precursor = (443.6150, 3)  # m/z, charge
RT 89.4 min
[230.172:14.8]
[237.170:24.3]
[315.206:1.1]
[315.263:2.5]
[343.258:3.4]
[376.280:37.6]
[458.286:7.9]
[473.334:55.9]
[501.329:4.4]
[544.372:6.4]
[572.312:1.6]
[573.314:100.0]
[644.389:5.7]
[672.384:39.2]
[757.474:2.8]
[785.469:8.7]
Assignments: y1 +K(tmt) = 376.280 | y2 +P = 473.334 | y2^2 = 237.170 | y3 +A = 544.372 | b1 +(tmt)-I = 343.258 | b2 +D = 458.286 | b3 +D = 573.314 | b4 +V = 672.384 | b5 +L = 785.469 | a1 = 315.263 | a4 = 644.389 | a5 = 757.474 | whole tag = 230.172
Match: (tmt)-IDDVLAPK(tmt) [0.99]
Precursor mass error: +8.6 ppm; Backbone bonds with an ion: 7 of 7; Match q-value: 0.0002; Protein match: Ribonuclease Y (rny, Q24W62); Location: 483-490; Precursor neutral mass: 1327.823 Da; Order not fixed by the main ion series: none

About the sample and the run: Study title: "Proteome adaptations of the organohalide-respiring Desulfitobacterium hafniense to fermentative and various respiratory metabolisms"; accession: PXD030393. The sample comes from Desulfitobacterium hafniense DCB-2. Sample details: strain: DCB-2; material: cells; extract: OFF-Gel peptide fraction; fraction: 01. The protease here was trypsin. The fragmentation method was HCD, and the measurements were made on Orbitrap Fusion Lumos.